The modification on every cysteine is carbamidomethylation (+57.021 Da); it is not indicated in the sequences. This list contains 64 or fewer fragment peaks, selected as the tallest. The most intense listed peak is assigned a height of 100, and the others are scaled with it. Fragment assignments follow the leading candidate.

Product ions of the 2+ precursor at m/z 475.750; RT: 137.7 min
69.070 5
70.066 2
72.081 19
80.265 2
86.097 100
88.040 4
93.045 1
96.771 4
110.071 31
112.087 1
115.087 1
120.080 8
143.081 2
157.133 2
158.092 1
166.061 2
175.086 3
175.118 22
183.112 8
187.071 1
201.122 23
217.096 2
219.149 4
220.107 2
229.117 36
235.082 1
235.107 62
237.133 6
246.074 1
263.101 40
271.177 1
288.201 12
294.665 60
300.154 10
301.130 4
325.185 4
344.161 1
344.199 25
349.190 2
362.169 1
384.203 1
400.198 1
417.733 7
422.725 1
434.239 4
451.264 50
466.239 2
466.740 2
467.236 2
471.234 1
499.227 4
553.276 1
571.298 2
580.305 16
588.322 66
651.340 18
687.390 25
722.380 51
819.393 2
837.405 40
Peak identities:
* 175.118 = y1+ +R
* 288.201 = y2+ +I
* 451.264 = y3+ +Y
* 580.305 = y4+ +E
* 651.340 = y5+ +A
* 722.380 = y6+ +A
* 229.117 = b2+ +VE
* 300.154 = b3+ +A
* 158.092 = y1-NH3+
* 271.177 = y2-NH3+
* 434.239 = y3-NH3+
* 201.122 = a2+
* 466.740 = parent-H2O++
* 467.236 = parent-NH3++
* 115.087 = internal-AA-CO
* 143.081 = internal-AA
* 72.081 = V immonium
* 86.097 = L/I immonium
* 112.087 = R-NH3 immonium
Candidate: VEAAEYIR (prob. 0.98)
Modified residues: none; Elemental formula: C42H67N11O14; Calculated mass: 949.4869 Da; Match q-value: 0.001; Residues whose order the peaks leave open: V1-E2
Probably co-isolated: DFVHYLR [z=2] - b2+ 263.101, b3+ 362.169, b4+ 499.227, y4+ 588.322, y5+ 687.390

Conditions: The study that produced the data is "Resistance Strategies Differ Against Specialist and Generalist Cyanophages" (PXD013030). Enzyme used for proteolysis: trypsin. Spectra were recorded on Q Exactive using HCD fragmentation.